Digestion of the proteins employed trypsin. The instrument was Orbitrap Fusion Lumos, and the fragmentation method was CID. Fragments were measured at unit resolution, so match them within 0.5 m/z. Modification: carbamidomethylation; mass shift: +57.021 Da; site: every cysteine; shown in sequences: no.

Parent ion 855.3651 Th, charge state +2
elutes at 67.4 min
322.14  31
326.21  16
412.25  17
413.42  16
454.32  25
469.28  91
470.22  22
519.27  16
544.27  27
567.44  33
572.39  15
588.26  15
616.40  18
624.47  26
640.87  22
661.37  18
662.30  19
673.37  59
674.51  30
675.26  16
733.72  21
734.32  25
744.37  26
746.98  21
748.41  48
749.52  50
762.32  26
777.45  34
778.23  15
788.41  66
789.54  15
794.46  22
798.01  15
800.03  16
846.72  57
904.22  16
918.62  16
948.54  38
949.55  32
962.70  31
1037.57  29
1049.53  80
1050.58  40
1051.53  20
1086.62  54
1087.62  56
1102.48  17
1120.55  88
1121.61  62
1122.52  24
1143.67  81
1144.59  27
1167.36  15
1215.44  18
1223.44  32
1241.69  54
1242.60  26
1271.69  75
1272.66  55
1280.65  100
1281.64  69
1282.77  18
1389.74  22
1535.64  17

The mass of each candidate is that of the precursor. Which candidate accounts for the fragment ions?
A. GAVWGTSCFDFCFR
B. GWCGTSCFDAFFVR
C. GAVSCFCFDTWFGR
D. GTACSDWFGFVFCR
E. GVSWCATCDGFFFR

GVSWCATCDGFFFR, choice E.

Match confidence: high, 99%
Peak labels:
m/z 322.14: y2 +FR
m/z 469.28: y3 +F
m/z 616.40: y4 +F
m/z 673.37: y5 +G
m/z 788.41: y6 +D
m/z 948.54: y7 +C
m/z 1049.53: y8 +T
m/z 1120.55: y9 +A
m/z 1280.65: y10 +C
m/z 640.87: y10++
m/z 777.45: y12++ +SW
m/z 661.37: b6
m/z 762.32: b7 +T
m/z 1037.57: b9 +CD
m/z 1535.64: b13
m/z 1102.48: y9-H2O
m/z 412.25: b4-H2O
m/z 572.39: b5-H2O
m/z 744.37: b7-H2O
m/z 846.72: prec-H2O++
m/z 470.22: y3 iso1
m/z 674.51: y5 iso1
m/z 789.54: y6 iso1
m/z 1050.58: y8 iso1
m/z 1121.61: y9 iso1
m/z 1281.64: y10 iso1